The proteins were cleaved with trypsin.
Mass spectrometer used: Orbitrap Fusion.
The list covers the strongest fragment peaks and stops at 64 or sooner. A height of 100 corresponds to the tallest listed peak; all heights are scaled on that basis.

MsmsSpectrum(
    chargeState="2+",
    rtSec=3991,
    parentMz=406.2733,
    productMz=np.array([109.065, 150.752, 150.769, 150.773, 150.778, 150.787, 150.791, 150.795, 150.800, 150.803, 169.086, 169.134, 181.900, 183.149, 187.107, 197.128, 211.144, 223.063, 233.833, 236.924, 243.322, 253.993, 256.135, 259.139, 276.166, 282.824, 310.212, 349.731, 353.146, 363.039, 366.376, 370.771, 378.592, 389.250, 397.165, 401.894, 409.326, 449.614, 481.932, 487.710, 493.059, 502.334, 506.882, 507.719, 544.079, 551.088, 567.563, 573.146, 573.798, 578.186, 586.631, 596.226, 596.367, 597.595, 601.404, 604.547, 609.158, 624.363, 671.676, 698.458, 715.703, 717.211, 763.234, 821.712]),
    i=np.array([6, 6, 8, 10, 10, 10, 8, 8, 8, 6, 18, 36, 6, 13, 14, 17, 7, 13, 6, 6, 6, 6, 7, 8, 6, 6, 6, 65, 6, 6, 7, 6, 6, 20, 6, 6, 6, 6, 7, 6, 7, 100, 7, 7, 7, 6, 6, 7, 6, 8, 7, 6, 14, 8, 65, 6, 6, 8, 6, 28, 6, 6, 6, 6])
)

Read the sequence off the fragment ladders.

Charge 2+ and m/z 406.2733 put the neutral mass of the precursor at 810.532 Da.

Take water plus a proton (19.018) as the start and read the y series from the C-terminus:
y2 276.166: +257.148 = a gap that fits E + K, or R + T (order open)
y3 389.250: +113.084 = L/I
y4 502.334: +113.084 = L/I
y5 601.404: +99.070 = V
y6 698.458: +97.054 = P
Intact peptide (MH+) less the final y ion: 113.08 = L/I

With a proton (1.007) as the starting point, the b ladder from the N-terminus reads:
b2 211.144: +210.137 = a gap that fits L/I + P (order open)
b3 310.212: +99.068 = V

So far the sequence reads LPVLL{257.148}, with masses in place of the unread parts. Read L as L or I.

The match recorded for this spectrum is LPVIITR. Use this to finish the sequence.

- TR: calculated 257.149, observed 257.148
Whole peptide: calculated 810.533 Da, measured 810.532.

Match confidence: firm, 99%
Interpreted peaks:
internal PV-28: 169.134
a2: 183.149
internal PV: 197.128
b2: 211.144
y2-17: 259.139
y2: 276.166
b3: 310.212
y6^2: 349.731
y3: 389.250
y4: 502.334
y5: 601.404
y6: 698.458